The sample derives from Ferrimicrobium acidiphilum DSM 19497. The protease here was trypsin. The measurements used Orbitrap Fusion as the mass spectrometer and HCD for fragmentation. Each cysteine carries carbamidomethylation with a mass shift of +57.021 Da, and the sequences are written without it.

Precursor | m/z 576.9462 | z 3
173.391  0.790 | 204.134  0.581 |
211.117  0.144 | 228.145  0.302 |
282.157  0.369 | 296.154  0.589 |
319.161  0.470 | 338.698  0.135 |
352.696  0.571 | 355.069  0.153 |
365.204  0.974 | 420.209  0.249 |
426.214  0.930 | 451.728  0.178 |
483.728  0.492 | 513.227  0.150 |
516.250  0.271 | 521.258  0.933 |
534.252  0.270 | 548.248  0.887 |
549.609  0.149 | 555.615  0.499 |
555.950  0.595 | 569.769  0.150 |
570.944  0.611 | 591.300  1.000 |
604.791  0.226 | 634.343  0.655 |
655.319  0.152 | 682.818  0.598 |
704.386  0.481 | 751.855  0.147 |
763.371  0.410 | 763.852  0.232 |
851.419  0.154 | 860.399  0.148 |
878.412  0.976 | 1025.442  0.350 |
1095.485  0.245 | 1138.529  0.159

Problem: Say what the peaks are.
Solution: 204.134 [y2], 319.161 [y3], 420.209 [y4], 521.258 [y5], 634.343 [y6], 878.412 [y8], 1025.442 [y9], 513.227 [y9++], 1138.529 [y10], 569.769 [y10++], 682.818 [y12++], 228.145 [b2], 365.204 [b3], 591.300 [b5], 296.154 [b5++], 704.386 [b6], 352.696 [b6++], 851.419 [b7], 426.214 [b7++], 483.728 [b8++], 1095.485 [b9], 548.248 [b9++], 604.791 [b10++], 655.319 [b11++], 860.399 [y8-H2O], 211.117 [b2-NH3], 555.615 [precursor-CH4SO+++], 570.944 [precursor-H2O+++], 555.950 [precursor-CH4SO+++ M+1]

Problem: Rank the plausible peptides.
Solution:
  ARHPELM[Oxidation]DEITTN[Deamidated]GK 0.99

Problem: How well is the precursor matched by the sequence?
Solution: We calculate m/z 576.9456, so the error is +1.1 ppm.

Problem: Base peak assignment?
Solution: Assignment for m/z 591.300: b5, i.e. the first 5 residues (ARHPE), charge 1+.

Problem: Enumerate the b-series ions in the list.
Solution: b2, b3, b5, b6, b7, b8, b9, b10 and b11.

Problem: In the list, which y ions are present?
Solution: y2, y3, y4, y5, y6, y8, y9, y10 and y12.